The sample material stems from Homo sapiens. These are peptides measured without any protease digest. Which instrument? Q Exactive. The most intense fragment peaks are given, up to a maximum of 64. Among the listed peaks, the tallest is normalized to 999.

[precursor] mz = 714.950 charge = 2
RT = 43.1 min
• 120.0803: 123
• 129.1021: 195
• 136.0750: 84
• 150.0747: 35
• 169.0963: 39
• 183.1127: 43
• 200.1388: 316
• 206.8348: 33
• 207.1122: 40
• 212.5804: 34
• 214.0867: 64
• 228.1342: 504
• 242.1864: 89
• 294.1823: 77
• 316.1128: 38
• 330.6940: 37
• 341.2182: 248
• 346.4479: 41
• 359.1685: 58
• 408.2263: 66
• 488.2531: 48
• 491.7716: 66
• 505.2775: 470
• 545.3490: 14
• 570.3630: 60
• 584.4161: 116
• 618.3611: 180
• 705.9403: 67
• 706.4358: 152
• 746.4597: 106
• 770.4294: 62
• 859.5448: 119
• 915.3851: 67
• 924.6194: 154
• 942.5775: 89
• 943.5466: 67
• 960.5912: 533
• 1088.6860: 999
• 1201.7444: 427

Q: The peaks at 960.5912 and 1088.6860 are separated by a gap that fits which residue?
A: The step is 128.0948; lysine (K) has residue mass 128.0950 and matches it.

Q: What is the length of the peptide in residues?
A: The peptide is 12 residues long.

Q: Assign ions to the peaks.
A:
| m/z | ion |
|---|---|
| 120.08 | Imm-F |
| 129.10 | y1-H2O |
| 200.14 | a2 |
| 228.13 | b2 |
| 242.19 | int IK |
| 294.18 | y2 |
| 341.22 | b3 |
| 408.23 | y3 |
| 488.25 | y4-NH3 |
| 505.28 | y4 |
| 570.36 | b5 |
| 618.36 | y5 |
| 705.94 | precursor-H2O++ |
| 706.44 | precursor-NH3++ |
| 746.46 | y6 |
| 859.54 | y7 |
| 924.62 | b8 |
| 942.58 | y8-H2O |
| 960.59 | y8 |
| 1088.69 | y9 |

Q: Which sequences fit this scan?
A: NLIKTLKLPNFK - firm